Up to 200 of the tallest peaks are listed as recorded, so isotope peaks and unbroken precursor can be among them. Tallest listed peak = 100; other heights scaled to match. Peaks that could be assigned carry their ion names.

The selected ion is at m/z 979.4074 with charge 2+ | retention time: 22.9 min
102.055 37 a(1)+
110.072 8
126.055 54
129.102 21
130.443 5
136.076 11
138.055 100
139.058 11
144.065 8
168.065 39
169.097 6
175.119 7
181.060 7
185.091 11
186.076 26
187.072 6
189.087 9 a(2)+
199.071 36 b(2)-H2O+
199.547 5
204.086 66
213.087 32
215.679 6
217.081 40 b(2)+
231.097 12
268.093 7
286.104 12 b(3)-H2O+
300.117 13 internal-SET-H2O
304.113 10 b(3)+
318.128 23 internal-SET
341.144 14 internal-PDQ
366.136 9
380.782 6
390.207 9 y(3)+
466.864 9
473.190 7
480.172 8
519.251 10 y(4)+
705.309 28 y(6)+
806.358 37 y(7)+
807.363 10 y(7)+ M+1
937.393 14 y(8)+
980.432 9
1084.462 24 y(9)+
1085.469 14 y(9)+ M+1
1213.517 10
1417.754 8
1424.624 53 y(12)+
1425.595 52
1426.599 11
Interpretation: ESSETPDQFMTADETRN
Confidence: 99%
Not ruled out: none
Modified residues: none
Theoretical neutral mass: 1956.8007 Da
Share of listed intensity explained: 40%
Bond coverage: 9 of 16
Protein match: CD44 antigen (CD44, P16070)
Position in protein: 716-732
Observed mass: 1956.800 Da

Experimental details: The biological source of the sample is Homo sapiens. Sample details: run type: fraction series; material: post-mortem brain tissue; clinical group: dementia; fraction: ERLIC fraction 18. Dissociation method: HCD.